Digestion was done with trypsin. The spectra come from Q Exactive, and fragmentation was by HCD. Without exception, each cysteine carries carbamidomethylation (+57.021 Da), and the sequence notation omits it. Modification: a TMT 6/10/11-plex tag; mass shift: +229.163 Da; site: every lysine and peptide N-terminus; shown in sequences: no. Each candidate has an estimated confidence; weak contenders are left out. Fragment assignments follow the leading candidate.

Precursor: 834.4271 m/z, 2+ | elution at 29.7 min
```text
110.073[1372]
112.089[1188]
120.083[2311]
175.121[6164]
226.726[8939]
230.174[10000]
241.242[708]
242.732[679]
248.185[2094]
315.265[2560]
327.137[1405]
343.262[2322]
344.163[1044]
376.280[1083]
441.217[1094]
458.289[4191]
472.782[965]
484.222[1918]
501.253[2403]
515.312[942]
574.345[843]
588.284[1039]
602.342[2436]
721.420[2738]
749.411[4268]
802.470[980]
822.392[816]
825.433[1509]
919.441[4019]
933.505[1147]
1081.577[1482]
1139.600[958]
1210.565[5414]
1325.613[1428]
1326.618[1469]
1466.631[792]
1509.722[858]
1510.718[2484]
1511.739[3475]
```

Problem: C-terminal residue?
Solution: Arginine [R].

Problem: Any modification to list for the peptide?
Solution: No reportable modification.

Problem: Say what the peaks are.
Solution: y1 at 175.121, y5 at 501.253, y6 at 588.284, y8 at 822.392, y9 at 919.441, y12 at 1210.565, y13 at 1325.613, b1 at 343.262, b2 at 458.289, b3 at 515.312, b4 at 602.342, b5 at 749.411, b7 at 933.505, y5-NH3 at 484.222, a1 at 315.265, a4 at 574.345, a5 at 721.420, parent-H2O 2+ at 825.433, internal PGGD at 327.137, immonium R-NH3 at 112.089, immonium F at 120.083, tag ion at 230.174, y13 M+1 at 1326.618

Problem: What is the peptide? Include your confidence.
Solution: IDGSFPSFSPGGDR
Confidence: 99%

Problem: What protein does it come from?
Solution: DPP6 N-terminal domain-like protein (C24_LOCUS2217, A0A5S9VGT3), residues 411 to 424; number of other genes with the same peptide: 3.

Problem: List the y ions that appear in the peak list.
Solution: y1, y5, y6, y8, y9, y12 and y13.

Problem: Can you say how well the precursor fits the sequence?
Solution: Theoretical m/z 834.4150; mass error +14.5 ppm.

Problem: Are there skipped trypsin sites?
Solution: No site was missed.